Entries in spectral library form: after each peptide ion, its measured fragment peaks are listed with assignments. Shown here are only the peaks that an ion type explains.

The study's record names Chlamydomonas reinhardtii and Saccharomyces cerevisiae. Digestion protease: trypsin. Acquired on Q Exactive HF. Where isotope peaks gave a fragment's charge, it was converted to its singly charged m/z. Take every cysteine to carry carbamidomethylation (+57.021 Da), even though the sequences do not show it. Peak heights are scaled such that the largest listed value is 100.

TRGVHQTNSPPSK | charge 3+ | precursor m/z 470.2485
101.071	21	immonium Q
110.072	51	immonium H
129.102	100	y1-H2O
130.087	35	y1-NH3
147.113	38	y1
276.156	8	b5 2+
331.197	22	y3
340.183	15	b6 2+
414.247	18	b4
428.248	32	y4
464.576	20	precursor-NH3 3+
482.242	13	b9-H2O 2+
482.742	13	b9-NH3 2+
489.242	18	y9-H2O 2+
515.286	9	y5
551.307	50	b5
629.315	7	y6
730.368	12	y7
981.485	31	b9
Confidence: 99%

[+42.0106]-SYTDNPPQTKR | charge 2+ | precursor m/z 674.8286
101.071	9	immonium Q
102.055	5	a1
136.076	59	immonium Y
175.119	31	y1
226.120	5	int(PQ)
265.120	6	a2
275.103	27	b2-H2O
293.112	12	b2
331.125	6	int(TDN)
376.150	12	b3-H2O
394.159	10	b3
404.260	5	y3
412.225	8	y7-NH3 2+
420.740	4	y7 2+
491.176	9	b4-H2O
629.372	26	y5
726.427	100	y6
823.445	12	y7-NH3
840.469	26	y7
938.469	12	y8-NH3
955.497	19	y8
1056.546	8	y9
Confidence: 99%

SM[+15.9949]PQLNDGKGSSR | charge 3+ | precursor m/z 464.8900
158.093	3	y1-NH3
171.076	9	b2-CH4SO
175.119	13	y1
235.075	26	b2
296.164	12	y6 2+
339.203	7	int(PQL)
406.204	31	y4
410.699	4	y8 2+
443.556	6	precursor-CH4SO 3+
522.265	11	y10-H2O 2+
568.271	9	int(PQLND)
591.325	25	y6
706.346	10	y7
803.363	3	y8-NH3
820.388	29	y8
916.449	5	y9-NH3
933.472	65	y9
1044.506	19	y10-NH3
1061.532	15	y10
1141.563	10	y11-NH3
1158.584	100	y11
Confidence: 99%